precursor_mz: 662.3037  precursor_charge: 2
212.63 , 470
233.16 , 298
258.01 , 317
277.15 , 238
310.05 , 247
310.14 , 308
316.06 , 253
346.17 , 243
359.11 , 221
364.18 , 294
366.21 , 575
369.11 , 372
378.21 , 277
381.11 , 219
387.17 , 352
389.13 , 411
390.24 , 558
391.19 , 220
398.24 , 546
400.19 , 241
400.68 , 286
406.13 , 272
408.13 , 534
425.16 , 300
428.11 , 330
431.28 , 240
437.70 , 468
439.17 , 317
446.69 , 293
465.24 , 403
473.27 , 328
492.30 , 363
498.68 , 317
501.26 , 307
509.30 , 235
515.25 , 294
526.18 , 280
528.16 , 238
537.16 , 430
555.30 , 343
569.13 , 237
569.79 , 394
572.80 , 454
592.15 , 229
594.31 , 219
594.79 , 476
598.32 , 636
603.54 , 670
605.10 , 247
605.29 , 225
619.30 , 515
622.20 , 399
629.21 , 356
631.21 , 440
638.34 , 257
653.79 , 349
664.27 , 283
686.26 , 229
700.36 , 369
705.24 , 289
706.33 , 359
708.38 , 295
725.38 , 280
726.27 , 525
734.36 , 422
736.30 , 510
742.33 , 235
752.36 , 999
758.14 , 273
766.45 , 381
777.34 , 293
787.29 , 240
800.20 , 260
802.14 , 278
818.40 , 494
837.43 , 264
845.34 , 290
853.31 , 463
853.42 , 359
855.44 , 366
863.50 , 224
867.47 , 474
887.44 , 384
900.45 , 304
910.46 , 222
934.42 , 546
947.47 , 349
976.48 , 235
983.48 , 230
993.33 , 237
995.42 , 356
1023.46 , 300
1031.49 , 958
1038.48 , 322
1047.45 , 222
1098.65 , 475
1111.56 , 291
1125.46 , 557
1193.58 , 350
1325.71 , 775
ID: YLLFTSSSDQY [good]
Molecular formula: C61H86N12O21; Mass error: -7.7 ppm; Share of listed intensity explained: 11%; Neutral mass: 1322.593 Da
Marked peaks: b2 at 277.15, y2 at 310.14, b3 at 390.24, y3-NH3 at 408.13, y3 at 425.16, b5 at 638.34, parent-NH3^2 at 653.79, y6 at 686.26, b6 at 725.38, y7 at 787.29, y9 at 1047.45, b10-NH3 at 1125.46

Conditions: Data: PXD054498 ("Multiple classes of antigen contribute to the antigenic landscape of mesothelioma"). Species of origin: Homo sapiens. Experimental condition: material: pleural effusion cells; clinical group: epithelioid malignant pleural mesothelioma; extract: HLA class I peptides (W6/32 immunoprecipitation). No protease digestion was performed before the peptides were measured. Measured on Bruker Daltonics timsTOF series.